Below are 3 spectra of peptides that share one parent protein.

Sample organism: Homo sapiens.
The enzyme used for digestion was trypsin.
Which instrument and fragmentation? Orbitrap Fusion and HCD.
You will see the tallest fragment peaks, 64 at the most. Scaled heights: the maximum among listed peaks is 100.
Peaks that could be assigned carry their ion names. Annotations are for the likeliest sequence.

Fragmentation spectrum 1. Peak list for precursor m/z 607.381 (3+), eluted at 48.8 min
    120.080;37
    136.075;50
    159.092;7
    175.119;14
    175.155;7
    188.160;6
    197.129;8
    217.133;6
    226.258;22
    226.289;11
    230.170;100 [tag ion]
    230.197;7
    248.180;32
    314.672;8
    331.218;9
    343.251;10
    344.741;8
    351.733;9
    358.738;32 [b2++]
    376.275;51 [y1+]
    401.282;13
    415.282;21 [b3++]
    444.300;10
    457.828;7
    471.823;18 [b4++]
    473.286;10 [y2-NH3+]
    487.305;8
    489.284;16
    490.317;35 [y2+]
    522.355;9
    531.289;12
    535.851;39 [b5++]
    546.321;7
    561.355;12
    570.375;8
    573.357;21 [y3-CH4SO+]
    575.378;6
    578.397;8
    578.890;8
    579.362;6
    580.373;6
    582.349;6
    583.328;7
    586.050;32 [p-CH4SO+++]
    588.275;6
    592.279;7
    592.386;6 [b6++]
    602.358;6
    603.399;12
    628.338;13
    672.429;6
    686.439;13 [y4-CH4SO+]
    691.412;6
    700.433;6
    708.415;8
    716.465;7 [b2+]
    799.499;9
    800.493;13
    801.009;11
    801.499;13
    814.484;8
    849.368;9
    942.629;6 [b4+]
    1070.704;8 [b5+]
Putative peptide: (+229.16)-K(+229.16)EILQIM(+15.99)NK(+229.16), 0.99

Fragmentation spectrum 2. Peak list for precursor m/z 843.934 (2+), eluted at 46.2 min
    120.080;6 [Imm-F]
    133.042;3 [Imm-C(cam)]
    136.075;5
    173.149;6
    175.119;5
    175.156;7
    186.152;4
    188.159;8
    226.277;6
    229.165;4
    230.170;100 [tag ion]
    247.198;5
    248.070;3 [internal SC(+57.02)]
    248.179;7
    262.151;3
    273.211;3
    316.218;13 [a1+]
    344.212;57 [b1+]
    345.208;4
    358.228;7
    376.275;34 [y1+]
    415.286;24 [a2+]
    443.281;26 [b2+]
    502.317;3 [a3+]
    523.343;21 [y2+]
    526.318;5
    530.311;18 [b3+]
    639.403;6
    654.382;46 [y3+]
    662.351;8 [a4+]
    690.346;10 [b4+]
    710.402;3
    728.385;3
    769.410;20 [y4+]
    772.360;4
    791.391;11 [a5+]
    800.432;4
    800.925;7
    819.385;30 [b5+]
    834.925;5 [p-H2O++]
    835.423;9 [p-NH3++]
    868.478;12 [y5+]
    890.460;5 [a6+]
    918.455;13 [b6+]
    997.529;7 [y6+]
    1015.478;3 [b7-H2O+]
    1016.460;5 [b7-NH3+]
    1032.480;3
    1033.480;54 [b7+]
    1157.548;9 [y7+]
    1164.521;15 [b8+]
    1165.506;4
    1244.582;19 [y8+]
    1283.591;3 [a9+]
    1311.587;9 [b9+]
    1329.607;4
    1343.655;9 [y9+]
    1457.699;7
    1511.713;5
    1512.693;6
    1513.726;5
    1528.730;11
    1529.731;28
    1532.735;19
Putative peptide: (+229.16)-NVSC(+57.02)EVDMFK(+229.16), 0.99

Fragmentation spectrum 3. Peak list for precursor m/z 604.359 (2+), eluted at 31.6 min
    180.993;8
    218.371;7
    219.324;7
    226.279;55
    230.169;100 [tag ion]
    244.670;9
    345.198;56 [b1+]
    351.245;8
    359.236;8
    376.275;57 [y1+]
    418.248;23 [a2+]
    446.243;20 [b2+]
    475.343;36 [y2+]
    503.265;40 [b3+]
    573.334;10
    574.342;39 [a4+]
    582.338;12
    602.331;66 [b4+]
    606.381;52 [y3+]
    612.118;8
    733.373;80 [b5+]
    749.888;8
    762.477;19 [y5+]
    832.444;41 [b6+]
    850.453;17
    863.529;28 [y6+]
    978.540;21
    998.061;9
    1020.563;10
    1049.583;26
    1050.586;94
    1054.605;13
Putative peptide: (+229.16)-DTGVMVK(+229.16), 0.99

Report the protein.
Polyribonucleotide nucleotidyltransferase 1, mitochondrial (PNPT1, Q8TCS8).

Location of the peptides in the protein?
NVSCEVDMFK (369-378), KEILQIMNK (583-591), DTGVMVK (691-697).

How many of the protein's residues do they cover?
Coverage = 26/783 residues = 3%.